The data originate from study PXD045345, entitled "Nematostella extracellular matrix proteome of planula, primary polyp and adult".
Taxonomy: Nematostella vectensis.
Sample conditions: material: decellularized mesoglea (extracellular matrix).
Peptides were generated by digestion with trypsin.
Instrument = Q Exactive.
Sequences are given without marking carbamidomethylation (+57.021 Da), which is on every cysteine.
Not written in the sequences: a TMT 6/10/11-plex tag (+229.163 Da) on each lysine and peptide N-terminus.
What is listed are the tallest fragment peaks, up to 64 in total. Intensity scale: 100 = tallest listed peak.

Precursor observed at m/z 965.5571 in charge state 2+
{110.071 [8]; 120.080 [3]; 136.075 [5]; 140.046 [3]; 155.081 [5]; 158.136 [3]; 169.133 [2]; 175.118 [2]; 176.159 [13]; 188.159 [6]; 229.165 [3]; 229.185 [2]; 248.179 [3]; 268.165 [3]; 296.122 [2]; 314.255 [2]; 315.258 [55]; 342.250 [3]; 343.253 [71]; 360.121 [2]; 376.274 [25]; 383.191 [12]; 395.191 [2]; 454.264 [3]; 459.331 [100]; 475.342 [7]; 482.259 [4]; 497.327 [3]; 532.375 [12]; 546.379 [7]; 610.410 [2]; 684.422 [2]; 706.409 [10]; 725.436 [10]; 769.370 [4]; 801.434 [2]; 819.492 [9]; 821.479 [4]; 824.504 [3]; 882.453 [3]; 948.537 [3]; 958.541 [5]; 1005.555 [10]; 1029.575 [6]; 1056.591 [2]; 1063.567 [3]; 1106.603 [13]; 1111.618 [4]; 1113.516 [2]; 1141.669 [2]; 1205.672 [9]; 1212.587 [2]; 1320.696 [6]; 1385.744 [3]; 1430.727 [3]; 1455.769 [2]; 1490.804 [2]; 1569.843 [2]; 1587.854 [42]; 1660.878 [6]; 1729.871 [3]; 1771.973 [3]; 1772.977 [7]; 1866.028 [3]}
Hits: {"IPGIDVTGELCAVK": "99%"}
PTMs: only the fixed ones
Elemental formula: C80[13C]8H150N18[15N]2O25S
Monoisotopic mass: 1929.1011 Da
Mass error: -0.7 ppm
Explained intensity: 56%
Species: Nematostella vectensis
Residues the ladder does not order: none
Matched peaks: internal PG (155.081); internal PGI (268.165); a1 (315.258); b1 (343.253); y1 (376.274); internal PGID (383.191); y2 (475.342); internal PGIDV (482.259); b3 (497.327); y3 (546.379); b4 (610.410); y4 (706.409); b5 (725.436); y5 (819.492); b6 (824.504); y6 (948.537); y7 (1005.555); y8 (1106.603); b9 (1111.618); y9 (1205.672); y10 (1320.696); b12 (1455.769); y12 (1490.804); y13-H2O (1569.843); y13 (1587.854)